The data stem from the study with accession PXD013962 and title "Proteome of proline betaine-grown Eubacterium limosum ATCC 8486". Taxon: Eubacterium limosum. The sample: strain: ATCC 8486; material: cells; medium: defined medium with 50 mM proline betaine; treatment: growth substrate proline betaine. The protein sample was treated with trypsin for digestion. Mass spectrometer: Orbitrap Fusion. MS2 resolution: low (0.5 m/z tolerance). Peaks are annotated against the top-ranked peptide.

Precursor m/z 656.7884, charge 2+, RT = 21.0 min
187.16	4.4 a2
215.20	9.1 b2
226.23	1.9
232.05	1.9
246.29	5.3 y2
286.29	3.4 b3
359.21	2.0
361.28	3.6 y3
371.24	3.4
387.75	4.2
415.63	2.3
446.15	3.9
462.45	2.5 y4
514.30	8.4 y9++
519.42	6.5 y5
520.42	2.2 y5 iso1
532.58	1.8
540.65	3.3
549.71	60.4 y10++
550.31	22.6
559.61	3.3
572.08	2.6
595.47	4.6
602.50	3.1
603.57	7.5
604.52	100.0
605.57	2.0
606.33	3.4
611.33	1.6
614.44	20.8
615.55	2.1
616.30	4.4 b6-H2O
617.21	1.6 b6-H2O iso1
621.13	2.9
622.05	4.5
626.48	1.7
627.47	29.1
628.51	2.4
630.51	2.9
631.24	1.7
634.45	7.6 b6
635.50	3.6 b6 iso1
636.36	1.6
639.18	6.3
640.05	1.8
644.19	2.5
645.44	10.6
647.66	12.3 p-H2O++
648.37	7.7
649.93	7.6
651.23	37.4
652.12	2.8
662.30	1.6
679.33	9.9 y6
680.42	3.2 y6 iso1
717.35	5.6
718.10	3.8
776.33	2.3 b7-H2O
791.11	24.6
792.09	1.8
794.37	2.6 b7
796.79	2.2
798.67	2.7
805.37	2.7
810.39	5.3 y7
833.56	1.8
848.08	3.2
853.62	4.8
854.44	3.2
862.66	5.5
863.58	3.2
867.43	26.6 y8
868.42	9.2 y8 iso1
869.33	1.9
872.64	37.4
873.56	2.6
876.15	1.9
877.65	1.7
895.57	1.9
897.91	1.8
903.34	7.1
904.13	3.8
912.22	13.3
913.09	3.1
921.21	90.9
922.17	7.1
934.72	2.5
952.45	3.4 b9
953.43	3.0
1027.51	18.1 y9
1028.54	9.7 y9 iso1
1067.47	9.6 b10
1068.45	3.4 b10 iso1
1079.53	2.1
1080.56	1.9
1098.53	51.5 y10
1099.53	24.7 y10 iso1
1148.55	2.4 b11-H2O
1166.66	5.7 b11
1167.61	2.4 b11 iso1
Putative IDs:
* TIAC[Carbamidomethyl]GMC[Carbamidomethyl]GTDVK (0.99)
Modifications: carbamidomethylation on C4 and carbamidomethylation on C7 | Monoisotopic mass: 1311.5621 Da | Matched intensity: 36% | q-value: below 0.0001 | Residues whose order the peaks leave open: T1-I2